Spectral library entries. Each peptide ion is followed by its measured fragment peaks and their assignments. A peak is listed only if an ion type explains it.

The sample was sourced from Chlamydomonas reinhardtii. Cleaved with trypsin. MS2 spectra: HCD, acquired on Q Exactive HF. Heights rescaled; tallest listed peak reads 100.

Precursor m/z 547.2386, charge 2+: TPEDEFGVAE
148.060 [100] = y1
171.113 [6] = a2
199.108 [8] = b2
201.086 [11] = y2-18
219.097 [70] = y2
227.103 [12] = int. PE
245.076 [4] = int. ED
310.138 [2] = b3-18
328.151 [4] = b3
342.129 [29] = int. PED
392.146 [3] = int. DEF
425.166 [5] = b4-18
443.175 [16] = b4
449.165 [3] = int. DEFG
471.171 [23] = int. PEDE
544.223 [4] = a5
554.209 [7] = b5-18
572.220 [17] = b5
618.236 [7] = int. PEDEF
675.261 [7] = int. PEDEFG
691.289 [3] = a6
701.274 [3] = b6-18
719.286 [3] = b6
748.312 [5] = y7-18
758.298 [22] = b7-18
776.309 [19] = b7
847.379 [7] = a8
857.366 [6] = b8-18
875.378 [5] = b8
Probability correct: 99%

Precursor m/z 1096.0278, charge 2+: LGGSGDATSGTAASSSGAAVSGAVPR
175.118 [47] = y1
272.171 [54] = y2
371.240 [30] = y3
586.328 [44] = y6
884.488 [25] = y10
971.522 [22] = y11
1058.562 [57] = y12
1145.599 [100] = y13
1216.634 [42] = y14
1287.645 [57] = y15
1388.698 [28] = y16
1445.727 [78] = y17
1532.749 [62] = y18
Probability correct: 99%